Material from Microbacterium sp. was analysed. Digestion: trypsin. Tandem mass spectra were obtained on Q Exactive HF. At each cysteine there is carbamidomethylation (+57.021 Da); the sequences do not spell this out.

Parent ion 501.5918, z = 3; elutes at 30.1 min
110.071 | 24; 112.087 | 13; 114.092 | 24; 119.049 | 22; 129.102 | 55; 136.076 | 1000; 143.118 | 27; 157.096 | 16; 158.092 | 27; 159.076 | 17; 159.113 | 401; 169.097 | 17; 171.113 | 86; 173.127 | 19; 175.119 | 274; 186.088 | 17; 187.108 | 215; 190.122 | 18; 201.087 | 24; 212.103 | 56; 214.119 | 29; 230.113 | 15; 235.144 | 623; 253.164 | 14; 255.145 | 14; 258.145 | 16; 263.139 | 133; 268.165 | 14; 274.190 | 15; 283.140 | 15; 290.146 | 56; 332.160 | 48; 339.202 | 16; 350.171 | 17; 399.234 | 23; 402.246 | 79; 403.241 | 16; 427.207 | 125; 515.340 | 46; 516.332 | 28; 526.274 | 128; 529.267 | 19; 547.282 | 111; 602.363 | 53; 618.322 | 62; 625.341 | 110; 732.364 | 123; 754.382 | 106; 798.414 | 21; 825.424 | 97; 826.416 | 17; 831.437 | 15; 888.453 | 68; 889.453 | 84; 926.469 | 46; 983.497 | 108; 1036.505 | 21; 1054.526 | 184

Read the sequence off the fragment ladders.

Neutral mass 1501.754 Da (precursor m/z 501.5918, 3+).

From a start of water plus a proton (19.018), the y ions read from the C-terminal end:
y1 175.119: +156.101 = R
y2 290.146: +115.027 = D
y3 427.207: +137.061 = H
y4 526.274: +99.067 = V
y5 625.341: +99.067 = V
y6 754.382: +129.041 = E
y7 825.424: +71.042 = A
y8 926.469: +101.045 = T
y9 983.497: +57.028 = G
y10 1054.526: +71.029 = A
The whole peptide (MH+) lies 448.23 above the last y ion, matching a gap of unknown composition

For the b series, read from the N-terminus and start from a proton (1.007):
b2 263.139: +262.132 = tentatively V + Y, order unknown
b3 350.171: +87.032 = S

Between the cleavages of b 350.171 and y 1054.526, by the precursor mass: 99.07 = V

So far the sequence reads (262.132 Da)SVAGTAEVVHDR, with masses in place of the unread parts.

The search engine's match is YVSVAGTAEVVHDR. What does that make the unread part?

YV accounts for the 262.132 gap (calc. 262.132).
Calculated mass 1501.753 Da; observed 1501.754 Da.

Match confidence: near certain
Fragment ions: 110.071 is Imm-H; 112.087 is Imm-R-NH3; 136.076 is Imm-Y; 158.092 is y1-NH3; 159.076 is int. GT; 159.113 is int. VS-CO; 169.097 is int. VS-H2O; 175.119 is y1; 187.108 is int. VS; 201.087 is int. AE; 212.103 is int. AGT-H2O; 230.113 is int. AGT; 235.144 is a2; 258.145 is int. SVA; 263.139 is b2; 290.146 is y2; 332.160 is b3-H2O; 350.171 is b3; 427.207 is y3; 526.274 is y4; 625.341 is y5; 754.382 is y6; 825.424 is y7; 926.469 is y8; 983.497 is y9; 1036.505 is y10-H2O; 1054.526 is y10
Likely co-fragmented peptide: IGVNAGSLDR [z=2] - 171.113 is b2; 547.282 is y5; 618.322 is y6; 732.364 is y7; 831.437 is y8; 888.453 is y9